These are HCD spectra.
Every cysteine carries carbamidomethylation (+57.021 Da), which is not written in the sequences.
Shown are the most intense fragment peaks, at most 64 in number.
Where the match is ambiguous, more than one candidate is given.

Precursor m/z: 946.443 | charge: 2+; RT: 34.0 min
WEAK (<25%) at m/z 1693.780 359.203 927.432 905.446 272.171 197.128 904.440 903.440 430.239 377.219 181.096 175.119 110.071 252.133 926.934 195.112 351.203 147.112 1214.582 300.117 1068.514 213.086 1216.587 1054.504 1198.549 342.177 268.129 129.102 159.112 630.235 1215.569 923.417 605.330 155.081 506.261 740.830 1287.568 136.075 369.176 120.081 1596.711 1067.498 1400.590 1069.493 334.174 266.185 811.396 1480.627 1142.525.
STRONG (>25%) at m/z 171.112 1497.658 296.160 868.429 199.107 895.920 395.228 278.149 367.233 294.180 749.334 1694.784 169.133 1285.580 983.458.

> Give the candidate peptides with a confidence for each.
- TPPVPDSGSAN[Deamidated]GSFFAPSR - 99%

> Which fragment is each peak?
120.081 -> imm F | 169.133 -> internal-PV-CO | 171.112 -> a2 | 175.119 -> y1 | 181.096 -> b2-H2O | 195.112 -> internal-PP | 197.128 -> internal-PV | 199.107 -> b2 | 213.086 -> internal-PD | 278.149 -> b3-H2O | 294.180 -> internal-PPV | 296.160 -> b3 | 300.117 -> internal-PDS | 342.177 -> y3-NH3 | 359.203 -> y3 | 367.233 -> a4 | 377.219 -> b4-H2O | 395.228 -> b4 | 430.239 -> y4 | 506.261 -> internal-PPVPD | 749.334 -> y15++ | 868.429 -> y8 | 895.920 -> y18++ | 983.458 -> y9 | 1198.549 -> y12 | 1285.580 -> y13 | 1480.627 -> y15-NH3 | 1497.658 -> y15 | 1693.780 -> y17 | 1694.784 -> y17 iso1

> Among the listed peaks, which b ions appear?
b2, b3 and b4.

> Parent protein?
Mid1-interacting protein 1 (MID1IP1, Q9NPA3), residues 67 to 85.

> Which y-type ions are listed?
y1, y3, y4, y8, y9, y12, y13, y15, y17 and y18.

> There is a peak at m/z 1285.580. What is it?
The peak at m/z 1285.580 belongs to y13, i.e. the last 13 residues (SGSANGSFFAPSR), charge 1+.